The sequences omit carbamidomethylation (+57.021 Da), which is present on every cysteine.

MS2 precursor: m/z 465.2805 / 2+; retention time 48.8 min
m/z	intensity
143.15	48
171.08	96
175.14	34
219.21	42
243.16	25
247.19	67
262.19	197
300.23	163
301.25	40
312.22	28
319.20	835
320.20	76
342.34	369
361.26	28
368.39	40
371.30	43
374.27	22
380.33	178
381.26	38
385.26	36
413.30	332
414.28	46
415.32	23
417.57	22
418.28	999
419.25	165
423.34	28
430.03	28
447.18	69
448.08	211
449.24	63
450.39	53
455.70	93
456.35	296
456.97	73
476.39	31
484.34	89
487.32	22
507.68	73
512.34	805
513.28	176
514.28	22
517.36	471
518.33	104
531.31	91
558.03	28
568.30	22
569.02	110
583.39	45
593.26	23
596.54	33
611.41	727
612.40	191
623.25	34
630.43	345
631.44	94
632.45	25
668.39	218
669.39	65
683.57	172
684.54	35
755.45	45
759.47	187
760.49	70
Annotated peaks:
- 175.14: y1+ +R
- 262.19: y2+ +S
- 319.20: y3+ +G
- 418.28: y4+ +V
- 517.36: y5+ +V
- 630.43: y6+ +L
- 759.47: y7+ +E
- 380.33: y7++
- 171.08: b2+ +GL
- 300.23: b3+ +E
- 413.30: b4+ +L
- 512.34: b5+ +V
- 611.41: b6+ +V
- 668.39: b7+ +G
- 755.45: b8+ +S
- 143.15: a2+
- 385.26: a4+
- 484.34: a5+
- 583.39: a6+
- 456.35: prec-H2O++
- 414.28: b4+ 13C
- 419.25: y4+ 13C
- 513.28: b5+ 13C
- 518.33: y5+ 13C
- 631.44: y6+ 13C
- 669.39: b7+ 13C
- 760.49: y7+ 13C
Possible sequences: {"GLELVVGSR": "99%"}
Mass error: +13.2 ppm
Share of listed intensity explained: 74%
Bond coverage: 7 of 8
Order not shown by the fragments: G1-L2

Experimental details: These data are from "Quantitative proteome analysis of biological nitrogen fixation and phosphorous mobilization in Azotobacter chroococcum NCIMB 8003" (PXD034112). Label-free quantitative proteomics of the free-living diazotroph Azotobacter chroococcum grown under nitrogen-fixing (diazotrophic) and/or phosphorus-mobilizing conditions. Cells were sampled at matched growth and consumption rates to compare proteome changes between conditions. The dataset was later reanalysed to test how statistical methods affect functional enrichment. Conditions of this sample: organism: Azotobacter chroococcum; strain: NCIMB 8003; material: cells. Digested with trypsin. The instrument was Orbitrap Fusion, and the fragmentation method was CID. Fragment masses are of low resolution, good to about 0.5 m/z.